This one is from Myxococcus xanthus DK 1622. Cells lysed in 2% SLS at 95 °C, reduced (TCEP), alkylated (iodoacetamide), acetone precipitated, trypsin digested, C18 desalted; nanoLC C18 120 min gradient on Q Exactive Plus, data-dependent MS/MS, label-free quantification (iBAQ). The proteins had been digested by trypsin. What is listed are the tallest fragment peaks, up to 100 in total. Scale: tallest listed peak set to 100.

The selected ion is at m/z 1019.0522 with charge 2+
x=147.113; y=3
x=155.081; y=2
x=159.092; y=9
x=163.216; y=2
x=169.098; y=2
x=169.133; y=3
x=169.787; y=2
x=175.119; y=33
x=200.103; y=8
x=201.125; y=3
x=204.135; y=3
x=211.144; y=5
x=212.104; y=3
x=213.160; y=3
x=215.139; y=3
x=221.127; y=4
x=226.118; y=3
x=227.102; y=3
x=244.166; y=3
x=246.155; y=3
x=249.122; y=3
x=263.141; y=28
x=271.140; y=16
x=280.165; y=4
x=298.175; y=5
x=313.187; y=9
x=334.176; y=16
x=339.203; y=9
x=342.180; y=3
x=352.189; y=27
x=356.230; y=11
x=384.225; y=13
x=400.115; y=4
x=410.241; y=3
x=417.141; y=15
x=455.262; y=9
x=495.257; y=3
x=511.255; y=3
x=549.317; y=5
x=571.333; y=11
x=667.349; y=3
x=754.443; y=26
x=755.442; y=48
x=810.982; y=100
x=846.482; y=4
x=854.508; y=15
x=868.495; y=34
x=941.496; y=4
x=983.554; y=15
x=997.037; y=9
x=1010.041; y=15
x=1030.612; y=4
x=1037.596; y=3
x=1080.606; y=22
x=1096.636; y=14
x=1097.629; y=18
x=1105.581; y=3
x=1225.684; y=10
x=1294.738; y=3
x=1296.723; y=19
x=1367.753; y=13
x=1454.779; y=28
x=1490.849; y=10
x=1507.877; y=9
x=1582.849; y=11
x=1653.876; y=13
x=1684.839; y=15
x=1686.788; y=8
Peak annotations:
* 175.119 = y1+
* 200.103 = b3+
* 271.140 = b4+
* 313.187 = internal-LAQ
* 339.203 = internal-PQL
* 356.230 = a5+
* 384.225 = b5+
* 455.262 = b6+
* 755.442 = y6+
* 854.508 = y7+
* 983.554 = y8+
* 1010.041 = p-H2O++
* 1096.636 = y9+
* 1225.684 = y10+
* 1296.723 = y11+
* 1367.753 = y12+
* 1454.779 = y13+
* 1582.849 = y14+
* 1653.876 = y15+
Peptide: AAGALAQSAAELEVPQLLER, firm, 99%
Mods: none; Precursor mass error: -0.2 ppm; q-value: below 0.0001; Measured neutral mass: 2036.090 Da